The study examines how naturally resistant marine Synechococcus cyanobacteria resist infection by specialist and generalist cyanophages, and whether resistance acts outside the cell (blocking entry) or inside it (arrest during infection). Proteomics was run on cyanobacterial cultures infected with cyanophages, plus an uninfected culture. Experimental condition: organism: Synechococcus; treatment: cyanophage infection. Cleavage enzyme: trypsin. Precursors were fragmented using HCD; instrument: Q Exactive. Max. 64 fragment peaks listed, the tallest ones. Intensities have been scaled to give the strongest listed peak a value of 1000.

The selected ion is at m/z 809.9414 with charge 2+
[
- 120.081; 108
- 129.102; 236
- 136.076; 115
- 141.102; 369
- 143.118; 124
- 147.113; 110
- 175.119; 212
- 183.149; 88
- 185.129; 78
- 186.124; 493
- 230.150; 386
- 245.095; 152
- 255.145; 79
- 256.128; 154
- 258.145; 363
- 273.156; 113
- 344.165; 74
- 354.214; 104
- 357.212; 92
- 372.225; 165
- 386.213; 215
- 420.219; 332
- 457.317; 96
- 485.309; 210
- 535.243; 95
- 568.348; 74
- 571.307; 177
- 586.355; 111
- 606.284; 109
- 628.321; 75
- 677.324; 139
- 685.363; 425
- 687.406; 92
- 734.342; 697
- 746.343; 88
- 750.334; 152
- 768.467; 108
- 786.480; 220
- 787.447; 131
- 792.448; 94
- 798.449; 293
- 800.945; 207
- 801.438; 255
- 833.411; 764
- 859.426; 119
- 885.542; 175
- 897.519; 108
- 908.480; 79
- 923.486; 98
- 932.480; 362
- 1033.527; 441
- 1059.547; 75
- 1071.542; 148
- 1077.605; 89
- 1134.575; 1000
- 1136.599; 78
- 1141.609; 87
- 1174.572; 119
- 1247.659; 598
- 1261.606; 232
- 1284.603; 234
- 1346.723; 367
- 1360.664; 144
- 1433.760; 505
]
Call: [Carbamidomethyl]-KSVITTVVGAADSASR
Confidence: 70%
Other contenders: K[Carbamidomethyl]SVITTVVGAADSASR (confidence 20%)
Observed mass: 1617.868 Da
Ion assignments (first sequence): 175.119 y1, 186.124 b1, 255.145 b2-H2O, 256.128 b2-NH3, 273.156 b2, 354.214 b3-H2O, 357.212 internal TVVG, 372.225 b3, 420.219 y4, 485.309 b4, 535.243 y5, 568.348 b5-H2O, 586.355 b5, 606.284 y6, 677.324 y7, 687.406 b6, 734.342 y8, 768.467 b7-H2O, 833.411 y9, 885.542 b8, 932.480 y10, 1033.527 y11, 1134.575 y12, 1247.659 y13, 1346.723 y14, 1433.760 y15